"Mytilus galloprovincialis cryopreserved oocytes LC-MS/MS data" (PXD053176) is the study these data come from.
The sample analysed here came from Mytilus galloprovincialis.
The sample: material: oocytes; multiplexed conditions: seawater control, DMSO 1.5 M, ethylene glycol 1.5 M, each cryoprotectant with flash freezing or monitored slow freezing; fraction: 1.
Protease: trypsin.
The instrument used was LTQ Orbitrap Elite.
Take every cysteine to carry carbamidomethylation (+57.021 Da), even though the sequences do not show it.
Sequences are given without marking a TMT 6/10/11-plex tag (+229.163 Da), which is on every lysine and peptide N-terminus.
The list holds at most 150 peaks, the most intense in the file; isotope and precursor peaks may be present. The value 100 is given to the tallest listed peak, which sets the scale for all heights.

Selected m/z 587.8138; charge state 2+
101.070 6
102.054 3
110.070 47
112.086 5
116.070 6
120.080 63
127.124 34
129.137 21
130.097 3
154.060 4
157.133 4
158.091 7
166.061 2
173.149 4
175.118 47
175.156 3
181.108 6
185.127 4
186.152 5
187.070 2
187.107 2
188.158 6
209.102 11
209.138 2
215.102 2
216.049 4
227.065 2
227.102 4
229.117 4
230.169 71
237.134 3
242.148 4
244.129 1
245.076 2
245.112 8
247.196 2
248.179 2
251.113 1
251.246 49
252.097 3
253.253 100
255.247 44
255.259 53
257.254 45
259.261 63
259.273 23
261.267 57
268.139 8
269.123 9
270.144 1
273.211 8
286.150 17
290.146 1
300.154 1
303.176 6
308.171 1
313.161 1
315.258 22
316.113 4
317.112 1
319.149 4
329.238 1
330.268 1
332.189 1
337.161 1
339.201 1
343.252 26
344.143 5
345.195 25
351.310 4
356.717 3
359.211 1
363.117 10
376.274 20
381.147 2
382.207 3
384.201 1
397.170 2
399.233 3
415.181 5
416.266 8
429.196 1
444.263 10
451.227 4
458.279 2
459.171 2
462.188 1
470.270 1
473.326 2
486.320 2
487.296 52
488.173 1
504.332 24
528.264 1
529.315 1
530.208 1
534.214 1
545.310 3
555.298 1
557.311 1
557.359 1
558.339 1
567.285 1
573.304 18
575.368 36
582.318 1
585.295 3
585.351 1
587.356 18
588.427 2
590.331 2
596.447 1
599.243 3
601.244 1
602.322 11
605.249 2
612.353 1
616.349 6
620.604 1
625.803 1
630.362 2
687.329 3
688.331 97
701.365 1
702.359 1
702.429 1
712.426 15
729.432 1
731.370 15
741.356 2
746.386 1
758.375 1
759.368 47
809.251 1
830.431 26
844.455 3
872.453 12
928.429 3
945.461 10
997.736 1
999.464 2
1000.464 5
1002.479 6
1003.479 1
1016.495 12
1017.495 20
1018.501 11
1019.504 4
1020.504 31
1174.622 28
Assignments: 175.118 [y_1], 303.176 [y_2], 487.296 [y_4], 602.322 [y_5], 731.370 [y_6], 830.431 [y_7], 345.195 [b_1], 444.263 [b_2], 573.304 [b_3], 688.331 [b_4], 759.368 [b_5], 872.453 [b_6], 158.091 [y_1-NH3], 286.150 [y_2-NH3], 399.233 [y_3-NH3], 470.270 [y_4-NH3], 585.295 [y_5-NH3], 555.298 [b_3-H2O], 741.356 [b_5-H2O], 545.310 [a_3], 844.455 [a_6], 1174.622 [p], 300.154 [internal DAL], 316.113 [internal EDA], 344.143 [internal VED], 415.181 [internal VEDA], 429.196 [internal EDAL], 101.070 [immonium Q], 102.054 [immonium E], 112.086 [immonium R-NH3], 230.169 [intact tag], 127.124 [reporter ion], 129.137 [reporter ion]
Best match: DVEDALQR
Confidence in the match: secure
Chemical formula: C46[13C]4H84N13[15N]O18 | Calculated monoisotopic mass: 1173.6193 Da | Error: -5.3 ppm | Share of listed intensity explained: 36% | Bonds covered: 7 of 7 | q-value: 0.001 | Measured neutral mass: 1173.613 Da | Order not fixed by the main ion series: none